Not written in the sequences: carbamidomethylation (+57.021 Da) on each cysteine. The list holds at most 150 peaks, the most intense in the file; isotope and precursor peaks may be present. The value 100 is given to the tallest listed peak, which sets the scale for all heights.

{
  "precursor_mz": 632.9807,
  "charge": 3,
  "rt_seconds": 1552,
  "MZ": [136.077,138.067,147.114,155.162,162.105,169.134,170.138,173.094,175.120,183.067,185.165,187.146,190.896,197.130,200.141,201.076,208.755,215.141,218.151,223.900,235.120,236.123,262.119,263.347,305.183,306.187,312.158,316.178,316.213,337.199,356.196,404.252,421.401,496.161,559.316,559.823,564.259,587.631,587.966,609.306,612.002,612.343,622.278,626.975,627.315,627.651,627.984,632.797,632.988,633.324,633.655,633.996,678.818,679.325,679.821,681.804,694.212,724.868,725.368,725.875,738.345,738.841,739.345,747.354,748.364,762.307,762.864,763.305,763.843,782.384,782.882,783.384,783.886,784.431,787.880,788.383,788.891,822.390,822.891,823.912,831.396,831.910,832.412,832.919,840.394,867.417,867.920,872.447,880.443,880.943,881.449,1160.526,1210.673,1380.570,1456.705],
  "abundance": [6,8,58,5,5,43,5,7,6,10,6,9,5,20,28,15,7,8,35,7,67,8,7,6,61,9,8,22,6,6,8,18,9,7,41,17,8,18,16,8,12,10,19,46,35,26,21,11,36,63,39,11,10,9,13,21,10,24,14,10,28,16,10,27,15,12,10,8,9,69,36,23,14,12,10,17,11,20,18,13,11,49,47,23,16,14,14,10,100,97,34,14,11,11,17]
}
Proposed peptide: HPVDSDEVRESELVSAK
Confidence in the match: 99%
Not ruled out: none
Modified residues: none
Formula: C79H129N23O31
Calculated mass: 1895.9225 Da
Error: -1.2 ppm
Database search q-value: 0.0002
Residues whose order the peaks leave open: S5-E7, V8-L13
Peak assignments:
ion	m/z
y16^2	880.443
y16^2 isotope	880.943
y14^2	782.384
b2	235.120
prec^3 isotope	633.324
y3	305.183
y1	147.114
y15^2	831.910
y15^2 isotope	832.412
prec-18^3	626.975
internal PV-28	169.134
y10^2	559.316
prec^3 2nd isotope	633.655
prec^3	632.988
y14^2 isotope	782.882
y2	218.151
prec-18^3 isotope	627.315
y16^2 2nd isotope	881.449
y2-18	200.141
b13-18^2	738.345
b13^2	747.354
prec-18^3 2nd isotope	627.651
y13^2	724.868
y15^2 2nd isotope	832.919
y14^2 2nd isotope	783.384
b3-18	316.178
b12-18^2	681.804
prec-18^3 3rd isotope	627.984
internal PV	197.130
y4	404.252
b14-18^2 isotope	788.383
b15^2	840.394
b13-18^2 isotope	738.841
y13^2 isotope	725.368
y14^2 3rd isotope	783.886
b7-18	762.307
b15-18^2	831.396
b14-18^2 2nd isotope	788.891
b13-18^2 2nd isotope	739.345
y13^2 2nd isotope	725.875
b14-18^2	787.880
y3 isotope	306.187
b7-18 isotope	763.305
b2 isotope	236.123
internal PVD	312.158
internal PV-28 isotope	170.138

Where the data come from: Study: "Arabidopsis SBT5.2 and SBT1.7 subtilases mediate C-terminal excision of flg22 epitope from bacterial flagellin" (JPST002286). Conditions of this sample: organism: Arabidopsis thaliana; strain: Columbia; material: submerged culture medium; genotype: wild type; medium: B5 liquid medium with 1% sucrose; extract: Lys-C/trypsin digest. Digested with trypsin. Note that the data were acquired on Q Exactive with HCD fragmentation.